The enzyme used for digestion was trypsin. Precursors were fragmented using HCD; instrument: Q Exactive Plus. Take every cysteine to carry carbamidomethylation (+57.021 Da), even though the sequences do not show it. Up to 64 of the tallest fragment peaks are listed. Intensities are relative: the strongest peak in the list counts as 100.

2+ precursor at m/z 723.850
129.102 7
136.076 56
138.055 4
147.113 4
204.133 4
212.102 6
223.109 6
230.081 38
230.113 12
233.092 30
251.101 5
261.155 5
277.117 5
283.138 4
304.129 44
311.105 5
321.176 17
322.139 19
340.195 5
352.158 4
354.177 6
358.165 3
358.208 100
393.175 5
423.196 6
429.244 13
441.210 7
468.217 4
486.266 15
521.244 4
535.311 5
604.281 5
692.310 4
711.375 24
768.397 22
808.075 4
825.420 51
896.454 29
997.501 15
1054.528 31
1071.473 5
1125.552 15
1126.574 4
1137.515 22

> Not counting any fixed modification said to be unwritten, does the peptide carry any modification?
Modifications to report: none.

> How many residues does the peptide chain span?
Residues: 18.

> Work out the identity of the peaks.
129.102 y1-H2O | 136.076 imm. Y | 147.113 y1 | 204.133 y2 | 212.102 int GGP | 223.109 a2 | 230.113 int SAA | 233.092 b2-H2O | 251.101 b2 | 261.155 y3 | 283.138 int AGGP | 304.129 b3-H2O | 322.139 b3 | 340.195 y4-H2O | 354.177 int PGAGA | 358.208 y4 | 393.175 b4 | 429.244 y5 | 486.266 y6 | 711.375 y9 | 768.397 y10 | 825.420 y11 | 896.454 y12 | 997.501 y13 | 1054.528 y14 | 1071.473 b14-H2O | 1125.552 y15

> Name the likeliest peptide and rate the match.
YSAAGTAGGPGAGAPGGK (confidence 99%)

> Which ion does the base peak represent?
At m/z 358.208 the ion is y4, which denotes the last 4 residues (PGGK), charge 1+.